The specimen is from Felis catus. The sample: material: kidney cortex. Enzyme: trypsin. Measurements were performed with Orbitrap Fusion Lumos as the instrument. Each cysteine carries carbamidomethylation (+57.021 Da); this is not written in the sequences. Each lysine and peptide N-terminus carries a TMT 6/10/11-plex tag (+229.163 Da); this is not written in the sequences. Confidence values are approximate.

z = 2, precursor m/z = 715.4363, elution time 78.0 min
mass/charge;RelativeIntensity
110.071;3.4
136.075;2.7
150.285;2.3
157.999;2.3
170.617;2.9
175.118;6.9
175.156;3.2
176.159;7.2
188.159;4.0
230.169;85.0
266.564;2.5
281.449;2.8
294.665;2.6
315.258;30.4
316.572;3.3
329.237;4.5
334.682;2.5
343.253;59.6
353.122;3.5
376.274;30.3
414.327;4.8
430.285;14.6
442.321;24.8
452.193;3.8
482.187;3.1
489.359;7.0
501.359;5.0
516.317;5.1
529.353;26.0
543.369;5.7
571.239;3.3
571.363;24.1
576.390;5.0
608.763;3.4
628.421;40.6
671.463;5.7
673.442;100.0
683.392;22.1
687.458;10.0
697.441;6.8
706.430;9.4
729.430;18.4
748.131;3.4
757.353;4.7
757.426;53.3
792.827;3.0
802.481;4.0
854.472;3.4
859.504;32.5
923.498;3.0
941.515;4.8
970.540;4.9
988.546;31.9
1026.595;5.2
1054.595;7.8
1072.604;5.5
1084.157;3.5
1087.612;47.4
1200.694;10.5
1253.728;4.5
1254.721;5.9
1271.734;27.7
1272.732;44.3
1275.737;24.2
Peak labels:
230.17: intact tag
315.26: a1
343.25: b1
376.27: y1
414.33: a2
442.32: b2
489.36: y2
543.37: a3
571.36: b3
576.39: y3
673.44: y4
706.43: p-H2O++
729.43: a5
757.43: b5
802.48: y5
854.47: b6
859.50: y6
923.50: b7-H2O
941.52: b7
970.54: y7-H2O
988.55: y7
1026.60: a8
1054.60: b8
1087.61: y8
Best hit: IVEGEPSLK (0.99)
Elemental formula: C59[13C]8H114N12[15N]2O19
Calculated monoisotopic mass: 1428.8594 Da
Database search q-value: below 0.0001
Taxon: Felis catus
Neutral mass: 1428.858 Da
Residues the ladder does not order: none